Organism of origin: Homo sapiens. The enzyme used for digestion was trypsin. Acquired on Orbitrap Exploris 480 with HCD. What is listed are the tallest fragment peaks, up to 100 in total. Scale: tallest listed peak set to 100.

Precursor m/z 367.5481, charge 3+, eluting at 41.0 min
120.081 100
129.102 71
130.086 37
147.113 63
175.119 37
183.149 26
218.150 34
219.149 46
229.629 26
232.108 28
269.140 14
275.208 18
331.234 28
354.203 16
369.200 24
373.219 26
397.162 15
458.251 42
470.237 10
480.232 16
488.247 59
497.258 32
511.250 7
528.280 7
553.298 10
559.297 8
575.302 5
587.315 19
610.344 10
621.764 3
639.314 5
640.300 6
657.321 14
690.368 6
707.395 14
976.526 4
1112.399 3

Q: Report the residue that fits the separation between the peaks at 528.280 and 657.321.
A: The observed gap, 129.041, agrees with the residue mass of glutamate (E), 129.043.

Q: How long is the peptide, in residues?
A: Number of residues: 10.

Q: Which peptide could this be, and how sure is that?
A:
  KVGENEIIAK	0.99

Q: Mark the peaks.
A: y1-H2O = 129.102; y1-NH3 = 130.086; y1 = 147.113; y2 = 218.150; y3 = 331.234; b5-NH3 = 511.250; b5 = 528.280; b6-H2O = 639.314; b6-NH3 = 640.300; b6 = 657.321

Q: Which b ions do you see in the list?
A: b5 and b6.

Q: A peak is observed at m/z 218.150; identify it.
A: Peak at m/z 218.150, assigned y2: the last 2 residues (AK), charge 1+.

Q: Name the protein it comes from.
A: U6 snRNA (guanine-N(2))-methyltransferase THUMPD2 (THUMPD2, Q9BTF0), residues 136 to 145.